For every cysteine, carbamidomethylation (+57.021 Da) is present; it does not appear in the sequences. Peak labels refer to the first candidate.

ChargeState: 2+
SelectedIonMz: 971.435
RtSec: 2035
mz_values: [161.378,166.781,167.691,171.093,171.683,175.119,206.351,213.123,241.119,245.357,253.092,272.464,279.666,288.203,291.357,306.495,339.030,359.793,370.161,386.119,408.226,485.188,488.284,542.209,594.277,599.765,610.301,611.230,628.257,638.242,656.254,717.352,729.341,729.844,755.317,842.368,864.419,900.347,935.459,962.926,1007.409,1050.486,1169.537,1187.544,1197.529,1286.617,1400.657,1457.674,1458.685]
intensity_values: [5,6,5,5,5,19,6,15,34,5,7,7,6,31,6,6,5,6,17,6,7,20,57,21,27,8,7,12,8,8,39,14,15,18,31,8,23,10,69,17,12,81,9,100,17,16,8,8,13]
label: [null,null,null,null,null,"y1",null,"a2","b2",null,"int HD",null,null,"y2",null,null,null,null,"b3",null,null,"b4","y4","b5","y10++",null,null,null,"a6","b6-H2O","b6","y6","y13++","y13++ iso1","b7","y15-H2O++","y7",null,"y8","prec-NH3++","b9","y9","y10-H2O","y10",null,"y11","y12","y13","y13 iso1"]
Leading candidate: [Delta:H(2)C(2)]-VDEDGNVHDAFNDAELR
Confidence: very likely
PTMs: an acetaldehyde adduct on the N-terminus
Calculated monoisotopic mass: 1940.8500 Da
Bonds covered: 13 of 16
Taxon: Flavobacterium johnsoniae
Precursor neutral mass: 1940.855 Da

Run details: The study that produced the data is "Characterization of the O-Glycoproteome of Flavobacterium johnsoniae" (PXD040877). The sample derives from Flavobacterium johnsoniae UW101. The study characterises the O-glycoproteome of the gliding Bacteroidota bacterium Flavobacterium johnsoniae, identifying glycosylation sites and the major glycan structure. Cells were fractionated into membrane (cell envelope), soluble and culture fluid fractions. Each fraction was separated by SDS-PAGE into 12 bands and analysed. Sample details: strain: UW101; extract: SDS-PAGE gel bands, trypsin digest. The protease here was trypsin. The instrument used was Orbitrap Fusion Lumos.